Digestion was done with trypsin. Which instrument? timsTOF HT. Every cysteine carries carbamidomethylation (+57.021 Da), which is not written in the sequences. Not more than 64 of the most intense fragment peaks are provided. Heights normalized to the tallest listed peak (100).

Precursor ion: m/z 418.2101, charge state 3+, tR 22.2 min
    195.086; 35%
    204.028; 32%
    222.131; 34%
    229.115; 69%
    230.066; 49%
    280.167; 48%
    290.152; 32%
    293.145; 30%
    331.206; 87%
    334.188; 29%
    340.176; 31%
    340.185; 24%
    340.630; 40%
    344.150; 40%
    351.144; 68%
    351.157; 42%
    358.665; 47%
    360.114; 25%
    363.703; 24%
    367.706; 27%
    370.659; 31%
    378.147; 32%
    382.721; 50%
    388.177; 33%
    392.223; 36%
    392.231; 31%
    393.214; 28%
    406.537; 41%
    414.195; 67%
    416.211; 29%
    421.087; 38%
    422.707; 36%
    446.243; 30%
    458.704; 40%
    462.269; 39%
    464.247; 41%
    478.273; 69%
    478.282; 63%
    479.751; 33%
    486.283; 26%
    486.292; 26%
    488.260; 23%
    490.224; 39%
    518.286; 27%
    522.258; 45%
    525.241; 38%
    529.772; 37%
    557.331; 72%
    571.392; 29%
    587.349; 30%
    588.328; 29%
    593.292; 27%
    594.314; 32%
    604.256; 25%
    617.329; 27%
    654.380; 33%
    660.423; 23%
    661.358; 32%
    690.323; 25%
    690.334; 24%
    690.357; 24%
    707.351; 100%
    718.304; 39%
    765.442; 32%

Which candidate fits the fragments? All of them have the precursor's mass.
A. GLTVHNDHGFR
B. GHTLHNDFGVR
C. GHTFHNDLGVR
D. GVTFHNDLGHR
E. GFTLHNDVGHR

Answer: B
Totals of matched b and y ions: 0 for A, 8 for B, 5 for C, 0 for D and 0 for E.

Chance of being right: 99%
Peak identities: 331.206 is y3+ | 478.273 is y4+ | 707.351 is y6+ | 422.707 is y7++ | 529.772 is y9++ | 195.086 is b2+ | 388.177 is b7++ | 490.224 is b9++ | 690.323 is y6-NH3+ | 414.195 is y7-NH3++